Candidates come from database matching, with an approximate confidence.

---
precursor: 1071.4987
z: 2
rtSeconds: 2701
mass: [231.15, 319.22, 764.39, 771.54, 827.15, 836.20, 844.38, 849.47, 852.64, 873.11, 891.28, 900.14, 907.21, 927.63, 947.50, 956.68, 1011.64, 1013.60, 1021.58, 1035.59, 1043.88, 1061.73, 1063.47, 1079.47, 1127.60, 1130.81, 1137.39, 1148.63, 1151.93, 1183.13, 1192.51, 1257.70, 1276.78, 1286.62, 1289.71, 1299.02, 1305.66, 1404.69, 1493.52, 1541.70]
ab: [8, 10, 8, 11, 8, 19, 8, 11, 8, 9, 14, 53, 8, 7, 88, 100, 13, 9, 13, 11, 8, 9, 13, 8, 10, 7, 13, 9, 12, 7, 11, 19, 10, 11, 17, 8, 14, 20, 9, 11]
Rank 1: C(+57.02)WEC(+57.02)GAHYKLVHEKIPD - 0.99
Modifications: carbamidomethylation on C1 and carbamidomethylation on C4 | Calculated monoisotopic mass: 2140.9823 Da | Error: +0.3 ppm | Matched intensity: 56% | Backbone bonds with an ion: 8 of 16 | Protein: Cytochrome c oxidase subunit 5B, mitochondrial (COX5B, A0ABM5G0W0) | Organism: Pogona vitticeps
Labelled peaks: 956.68 -> b15 2+; 947.50 -> b15-H2O 2+; 900.14 -> b14 2+; 1404.69 -> b11; 836.20 -> b13 2+; 1305.66 -> b10; 1192.51 -> b9; 1541.70 -> b12; 771.54 -> b12 2+; 319.22 -> a2; 1061.73 -> y9-NH3; 764.39 -> b6; 231.15 -> y2

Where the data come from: The sample was obtained from Pogona vitticeps. The proteins underwent trypsin digestion. The experiment used Orbitrap Fusion Lumos as its mass spectrometer. Fragments were measured at unit resolution, so match them within 0.5 m/z.